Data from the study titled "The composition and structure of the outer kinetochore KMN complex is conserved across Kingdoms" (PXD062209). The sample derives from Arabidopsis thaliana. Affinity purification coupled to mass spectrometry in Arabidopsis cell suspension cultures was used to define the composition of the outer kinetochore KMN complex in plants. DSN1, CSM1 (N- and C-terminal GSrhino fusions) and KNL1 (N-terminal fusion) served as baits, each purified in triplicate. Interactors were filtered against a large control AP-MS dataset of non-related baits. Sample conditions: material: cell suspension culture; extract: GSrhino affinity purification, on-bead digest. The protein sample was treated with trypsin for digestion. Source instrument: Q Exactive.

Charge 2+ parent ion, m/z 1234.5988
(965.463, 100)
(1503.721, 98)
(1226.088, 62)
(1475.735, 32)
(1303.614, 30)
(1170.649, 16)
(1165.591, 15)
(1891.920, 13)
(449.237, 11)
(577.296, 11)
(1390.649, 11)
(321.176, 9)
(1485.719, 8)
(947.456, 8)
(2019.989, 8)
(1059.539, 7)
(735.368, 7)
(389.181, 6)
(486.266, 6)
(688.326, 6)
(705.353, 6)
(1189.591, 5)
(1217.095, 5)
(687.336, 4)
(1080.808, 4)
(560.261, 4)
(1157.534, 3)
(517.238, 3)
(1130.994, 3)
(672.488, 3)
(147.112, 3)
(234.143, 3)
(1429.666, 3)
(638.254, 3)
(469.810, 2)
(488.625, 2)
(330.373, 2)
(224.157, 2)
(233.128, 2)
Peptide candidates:
1. EVTRPFTVEEDSIPYQQGASSK [99%]
PTMs: none | Elemental formula: C107H166N28O39 | Calculated monoisotopic mass: 2467.1867 Da | Mass error: -1.5 ppm | Backbone bonds with an ion: 11 of 21 | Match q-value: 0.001
Labelled peaks: 147.112 (y1); 234.143 (y2); 321.176 (y3); 389.181 (internal-PYQ); 449.237 (y5); 486.266 (b4); 517.238 (internal-PYQQ); 560.261 (y6-NH3); 577.296 (y6); 687.336 (y7-H2O); 688.326 (y7-NH3); 705.353 (y7); 947.456 (y9-H2O); 965.463 (y9); 1059.539 (b9); 1165.591 (y11); 1226.088 (p-NH3(2+)); 1303.614 (b11); 1390.649 (b12); 1475.735 (a13); 1485.719 (b13-H2O); 1503.721 (b13); 1891.920 (b16); 2019.989 (b17)